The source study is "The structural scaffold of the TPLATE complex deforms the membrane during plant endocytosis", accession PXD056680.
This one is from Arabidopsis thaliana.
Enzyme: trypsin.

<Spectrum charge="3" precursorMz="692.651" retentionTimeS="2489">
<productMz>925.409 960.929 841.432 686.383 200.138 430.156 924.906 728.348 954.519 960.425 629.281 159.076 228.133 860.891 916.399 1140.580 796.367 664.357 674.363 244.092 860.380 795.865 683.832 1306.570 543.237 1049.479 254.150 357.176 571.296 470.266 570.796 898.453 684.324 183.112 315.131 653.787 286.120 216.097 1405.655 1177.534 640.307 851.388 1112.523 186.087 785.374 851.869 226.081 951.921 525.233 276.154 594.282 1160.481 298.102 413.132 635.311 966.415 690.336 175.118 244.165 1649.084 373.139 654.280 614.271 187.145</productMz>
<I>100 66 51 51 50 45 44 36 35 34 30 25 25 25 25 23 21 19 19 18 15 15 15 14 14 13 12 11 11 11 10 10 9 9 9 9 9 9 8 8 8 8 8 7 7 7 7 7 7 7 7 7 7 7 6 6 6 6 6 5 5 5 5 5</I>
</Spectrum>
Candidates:
1. [Carbamidomethyl]-VAEEGQVEQTEEEREEK [fair, 80%]
Peak annotations: 200.138 a2 | 228.133 b2 | 276.154 y2 | 315.131 int EGQ | 357.176 b3 | 525.233 y8^2 | 543.237 b5 | 653.787 y10^2 | 654.280 b6-NH3 | 690.336 y5 | 795.865 y13^2 | 796.367 y13^2 isotope | 851.388 y14-H2O^2 | 851.869 y14-NH3^2 | 860.380 y14^2 | 916.399 y15-NH3^2 | 924.906 y15^2 | 951.921 y16-NH3^2 | 960.425 y16^2 | 960.929 y16^2 isotope | 1049.479 y8 | 1177.534 y9 | 1306.570 y10 | 1405.655 y11